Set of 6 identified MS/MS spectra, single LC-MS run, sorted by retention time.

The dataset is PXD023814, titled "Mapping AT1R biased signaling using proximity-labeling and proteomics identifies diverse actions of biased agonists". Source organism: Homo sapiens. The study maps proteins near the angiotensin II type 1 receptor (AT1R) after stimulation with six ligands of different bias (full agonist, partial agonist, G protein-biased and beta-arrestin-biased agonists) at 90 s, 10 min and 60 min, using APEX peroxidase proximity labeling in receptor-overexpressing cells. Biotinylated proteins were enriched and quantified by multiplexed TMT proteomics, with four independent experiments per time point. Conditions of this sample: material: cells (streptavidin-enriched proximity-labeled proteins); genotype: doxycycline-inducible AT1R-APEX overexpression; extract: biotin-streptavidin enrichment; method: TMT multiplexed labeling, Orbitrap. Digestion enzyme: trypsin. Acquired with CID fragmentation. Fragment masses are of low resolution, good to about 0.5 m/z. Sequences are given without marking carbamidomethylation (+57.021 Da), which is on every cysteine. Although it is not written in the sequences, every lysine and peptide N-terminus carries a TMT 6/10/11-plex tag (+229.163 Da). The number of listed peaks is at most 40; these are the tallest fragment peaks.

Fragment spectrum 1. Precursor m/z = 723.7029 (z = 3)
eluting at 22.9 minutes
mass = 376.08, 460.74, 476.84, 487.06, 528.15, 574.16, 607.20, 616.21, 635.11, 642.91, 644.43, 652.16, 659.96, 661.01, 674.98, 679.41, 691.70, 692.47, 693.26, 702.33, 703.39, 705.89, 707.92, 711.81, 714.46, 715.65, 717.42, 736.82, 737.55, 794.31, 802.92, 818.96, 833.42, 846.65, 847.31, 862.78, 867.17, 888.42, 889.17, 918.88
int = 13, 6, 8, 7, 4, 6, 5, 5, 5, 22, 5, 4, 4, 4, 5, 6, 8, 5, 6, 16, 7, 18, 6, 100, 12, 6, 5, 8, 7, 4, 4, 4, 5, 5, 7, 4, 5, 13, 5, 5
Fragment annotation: 376.08 = y1, 867.17 = y6, 487.06 = b3, 574.16 = b4, 702.33 = b13^2, 642.91 = b12-H2O^2, 888.42 = b17-H2O^2
Best candidate: TGVSPGDVSDSATSDSTK
Confidence: 90%
Modified residues: only the fixed ones | Chemical formula: C83[13C]8H151N21[15N]2O37 | Organism: Homo sapiens

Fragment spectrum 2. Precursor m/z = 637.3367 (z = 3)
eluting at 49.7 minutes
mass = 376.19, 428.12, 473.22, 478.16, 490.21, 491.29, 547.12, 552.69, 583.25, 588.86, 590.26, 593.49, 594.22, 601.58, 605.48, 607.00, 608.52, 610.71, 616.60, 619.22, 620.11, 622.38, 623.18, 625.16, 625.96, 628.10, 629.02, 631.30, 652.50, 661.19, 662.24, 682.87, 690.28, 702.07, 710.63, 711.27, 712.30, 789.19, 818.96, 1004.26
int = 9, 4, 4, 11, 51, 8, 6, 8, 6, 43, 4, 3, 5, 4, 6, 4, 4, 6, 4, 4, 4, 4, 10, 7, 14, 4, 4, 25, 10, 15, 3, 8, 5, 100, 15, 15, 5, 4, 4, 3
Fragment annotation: 376.19 = y1, 490.21 = y2, 690.28 = y4, 610.71 = b9^2, 661.19 = b10^2, 710.63 = b11^2, 473.22 = y2-NH3, 552.69 = y8-H2O^2, 652.50 = b10-H2O^2, 702.07 = b11-H2O^2, 631.30 = prec-H2O^3, 491.29 = y2 13C
Best candidate: DGLCLSESETVNK
Confidence: 90%
Modified residues: only the fixed ones | Chemical formula: C74[13C]8H138N18[15N]2O29S | Organism: Homo sapiens

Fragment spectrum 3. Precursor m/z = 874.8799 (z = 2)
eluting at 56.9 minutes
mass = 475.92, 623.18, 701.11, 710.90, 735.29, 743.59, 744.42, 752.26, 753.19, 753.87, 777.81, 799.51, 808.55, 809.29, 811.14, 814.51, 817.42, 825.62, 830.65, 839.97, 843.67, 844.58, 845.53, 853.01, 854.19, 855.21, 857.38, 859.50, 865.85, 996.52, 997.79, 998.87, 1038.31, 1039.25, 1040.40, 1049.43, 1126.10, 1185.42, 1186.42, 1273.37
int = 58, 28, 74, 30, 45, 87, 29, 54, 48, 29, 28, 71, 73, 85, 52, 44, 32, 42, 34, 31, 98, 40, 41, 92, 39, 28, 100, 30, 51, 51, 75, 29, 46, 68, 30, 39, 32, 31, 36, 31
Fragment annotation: 710.90 = y6, 1126.10 = y10, 1273.37 = y11, 475.92 = b2, 623.18 = b3, 752.26 = b4, 1038.31 = b7, 1185.42 = b8, 865.85 = prec-H2O^2
Best candidate: M[Oxidation]VFETGQFDDAED
Confidence: 99%
Modified residues: oxidation on M1 | Chemical formula: C72[13C]4H110N15[15N]O29S | Organism: Homo sapiens

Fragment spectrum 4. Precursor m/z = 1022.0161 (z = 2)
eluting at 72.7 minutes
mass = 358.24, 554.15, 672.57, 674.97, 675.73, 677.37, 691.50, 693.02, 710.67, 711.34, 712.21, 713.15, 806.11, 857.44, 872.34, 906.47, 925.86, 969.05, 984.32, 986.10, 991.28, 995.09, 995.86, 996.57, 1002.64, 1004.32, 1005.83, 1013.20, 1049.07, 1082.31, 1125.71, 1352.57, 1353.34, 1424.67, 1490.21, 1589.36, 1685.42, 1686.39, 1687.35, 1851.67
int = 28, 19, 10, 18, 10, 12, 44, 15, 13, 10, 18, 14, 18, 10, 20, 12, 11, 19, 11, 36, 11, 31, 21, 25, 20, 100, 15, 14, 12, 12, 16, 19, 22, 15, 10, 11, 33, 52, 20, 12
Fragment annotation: 691.50 = y7, 806.11 = y8, 1685.42 = y15, 358.24 = b1, 554.15 = b3, 995.09 = b6, 1352.57 = b9, 1851.67 = b15-NH3, 1013.20 = prec-H2O^2
Best candidate: QPVYYDELDAASSSLR
Confidence: 90%
Modified residues: only the fixed ones | Chemical formula: C87[13C]4H140N21[15N]O31 | Organism: Homo sapiens

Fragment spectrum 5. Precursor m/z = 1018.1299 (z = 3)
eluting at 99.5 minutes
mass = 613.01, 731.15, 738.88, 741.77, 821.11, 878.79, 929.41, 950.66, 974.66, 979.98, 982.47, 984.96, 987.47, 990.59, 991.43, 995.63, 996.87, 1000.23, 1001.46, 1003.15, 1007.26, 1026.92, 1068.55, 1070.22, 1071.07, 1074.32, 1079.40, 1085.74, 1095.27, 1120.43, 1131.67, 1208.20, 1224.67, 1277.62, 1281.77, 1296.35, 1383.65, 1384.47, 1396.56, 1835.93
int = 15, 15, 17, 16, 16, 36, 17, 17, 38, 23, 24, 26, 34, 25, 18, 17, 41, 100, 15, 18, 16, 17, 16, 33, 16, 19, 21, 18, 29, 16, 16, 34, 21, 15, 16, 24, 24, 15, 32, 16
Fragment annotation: 1070.22 = y9, 1296.35 = y11, 1383.65 = y12, 821.11 = y14^2, 987.47 = y17^2, 1079.40 = b8, 1208.20 = b9, 878.79 = b14^2, 1396.56 = b23^2, 731.15 = b5-NH3, 1071.07 = y9 13C, 1384.47 = y12 13C
Best candidate: SEQSSMSIEFGQESPEQSLAM[Oxidation]DFSR
Confidence: 90%
Modified residues: oxidation on M21 | Chemical formula: C124[13C]4H199N32[15N]O49S2 | Organism: Homo sapiens

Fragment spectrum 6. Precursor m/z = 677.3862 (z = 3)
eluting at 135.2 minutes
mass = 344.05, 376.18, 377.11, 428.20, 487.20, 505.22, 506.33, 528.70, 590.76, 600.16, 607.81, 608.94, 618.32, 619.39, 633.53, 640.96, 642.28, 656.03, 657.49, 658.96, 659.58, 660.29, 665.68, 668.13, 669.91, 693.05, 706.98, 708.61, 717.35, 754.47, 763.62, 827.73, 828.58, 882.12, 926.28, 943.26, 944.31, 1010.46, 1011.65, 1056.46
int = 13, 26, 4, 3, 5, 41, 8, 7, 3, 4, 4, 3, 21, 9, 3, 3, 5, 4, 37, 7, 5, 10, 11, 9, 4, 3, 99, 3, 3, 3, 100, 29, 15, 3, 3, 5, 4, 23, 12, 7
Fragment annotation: 376.18 = y1, 505.22 = y2, 618.32 = y3, 717.35 = y4, 1056.46 = b7, 528.70 = b7^2, 657.49 = b9^2, 706.98 = b10^2, 763.62 = b11^2, 642.28 = y9-H2O^2, 754.47 = b11-H2O^2, 827.73 = b12^2 or y12-H2O^2, 377.11 = y1 13C, 506.33 = y2 13C, 619.39 = y3 13C
Best candidate: QEEIDVIQEVLEK
Confidence: 99%
Modified residues: only the fixed ones | Chemical formula: C84[13C]8H154N18[15N]2O30 | Organism: Homo sapiens